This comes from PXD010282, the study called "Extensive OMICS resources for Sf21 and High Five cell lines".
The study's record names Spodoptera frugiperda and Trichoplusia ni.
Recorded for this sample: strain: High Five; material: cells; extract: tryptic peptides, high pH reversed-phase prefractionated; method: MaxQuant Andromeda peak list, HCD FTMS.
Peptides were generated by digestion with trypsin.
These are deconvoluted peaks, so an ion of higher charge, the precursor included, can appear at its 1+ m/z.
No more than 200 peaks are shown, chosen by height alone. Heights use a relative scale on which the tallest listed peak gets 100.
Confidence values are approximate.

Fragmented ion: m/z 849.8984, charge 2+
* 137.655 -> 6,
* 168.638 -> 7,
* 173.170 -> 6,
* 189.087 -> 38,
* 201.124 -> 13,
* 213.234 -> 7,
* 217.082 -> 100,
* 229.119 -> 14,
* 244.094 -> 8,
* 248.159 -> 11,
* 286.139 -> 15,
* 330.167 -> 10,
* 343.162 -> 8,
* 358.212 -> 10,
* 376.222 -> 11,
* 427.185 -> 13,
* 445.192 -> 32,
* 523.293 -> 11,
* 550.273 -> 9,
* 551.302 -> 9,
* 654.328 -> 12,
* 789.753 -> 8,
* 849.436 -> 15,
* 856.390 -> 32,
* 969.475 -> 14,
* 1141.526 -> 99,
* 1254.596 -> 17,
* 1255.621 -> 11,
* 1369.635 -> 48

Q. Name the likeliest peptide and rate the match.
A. SEIDLGDISDMFQTK (0.99)

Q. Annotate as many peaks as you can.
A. a2+ at 189.09, internal-IS at 201.12, b2+ at 217.08, internal-ID at 229.12, y2+ at 248.16, internal-DLG at 286.14, b3+ at 330.17, y3-H2O+ at 358.21, y3+ at 376.22, b4-H2O+ at 427.19, b4+ at 445.19, y4+ at 523.29, y5+ at 654.33, y7+ at 856.39, y8+ at 969.48, y10+ at 1141.53, y11+ at 1254.60, y12+ at 1369.64

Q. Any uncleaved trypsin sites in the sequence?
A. The peptide contains none.

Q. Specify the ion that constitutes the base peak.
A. The peak at m/z 217.082 belongs to b2+, i.e. the first 2 residues (SE), charge 1+.